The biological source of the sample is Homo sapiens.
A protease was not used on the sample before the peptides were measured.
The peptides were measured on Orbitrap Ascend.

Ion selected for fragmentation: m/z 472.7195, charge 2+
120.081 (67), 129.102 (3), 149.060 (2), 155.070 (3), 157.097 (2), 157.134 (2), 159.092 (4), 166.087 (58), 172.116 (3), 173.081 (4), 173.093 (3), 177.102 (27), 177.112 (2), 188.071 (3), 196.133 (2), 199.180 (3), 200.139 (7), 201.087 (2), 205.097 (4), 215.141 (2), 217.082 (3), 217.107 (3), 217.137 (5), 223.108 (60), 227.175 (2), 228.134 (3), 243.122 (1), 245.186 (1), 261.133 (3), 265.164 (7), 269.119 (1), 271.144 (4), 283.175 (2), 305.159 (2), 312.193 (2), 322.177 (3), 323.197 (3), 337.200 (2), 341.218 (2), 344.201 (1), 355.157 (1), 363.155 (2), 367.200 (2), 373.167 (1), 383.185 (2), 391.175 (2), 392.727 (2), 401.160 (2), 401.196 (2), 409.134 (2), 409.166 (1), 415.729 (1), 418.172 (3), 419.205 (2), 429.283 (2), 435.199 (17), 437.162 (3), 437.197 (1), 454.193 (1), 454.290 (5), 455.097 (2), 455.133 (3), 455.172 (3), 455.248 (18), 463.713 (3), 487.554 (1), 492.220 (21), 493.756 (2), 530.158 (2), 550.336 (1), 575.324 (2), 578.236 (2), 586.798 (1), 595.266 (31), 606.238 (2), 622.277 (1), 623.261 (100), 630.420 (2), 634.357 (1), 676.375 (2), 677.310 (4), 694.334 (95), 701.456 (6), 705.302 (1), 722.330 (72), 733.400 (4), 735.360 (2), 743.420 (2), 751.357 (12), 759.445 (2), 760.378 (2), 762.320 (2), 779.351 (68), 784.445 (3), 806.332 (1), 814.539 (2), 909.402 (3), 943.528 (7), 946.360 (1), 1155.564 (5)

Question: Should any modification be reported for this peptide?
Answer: Modifications to report: none.

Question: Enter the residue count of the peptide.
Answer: 8 amino acid residues.

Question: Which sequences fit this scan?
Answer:
* RYDGMVGF, very high

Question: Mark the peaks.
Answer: {"F immonium": 120.081, "internal VG-CO": 129.102, "internal VG": 157.097, "y1": 166.087, "y2-H2O": 205.097, "y2": 223.108, "y3": 322.177, "b3-NH3": 418.172, "b3": 435.199, "prec-H2O^2": 463.713, "b4": 492.220, "a5": 595.266, "b5-NH3": 606.238, "b5": 623.261, "a6": 694.334, "b6-NH3": 705.302, "b6": 722.330, "a7": 751.357, "b7-NH3": 762.320, "b7": 779.351}

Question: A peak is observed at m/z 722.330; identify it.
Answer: What appears at m/z 722.330 is b6, namely the first 6 residues (RYDGMV), charge 1+.

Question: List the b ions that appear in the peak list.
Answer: b3, b4, b5, b6 and b7.

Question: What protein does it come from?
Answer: Heterogeneous nuclear ribonucleoprotein K (HNRNPK, P61978), residues 332 to 339.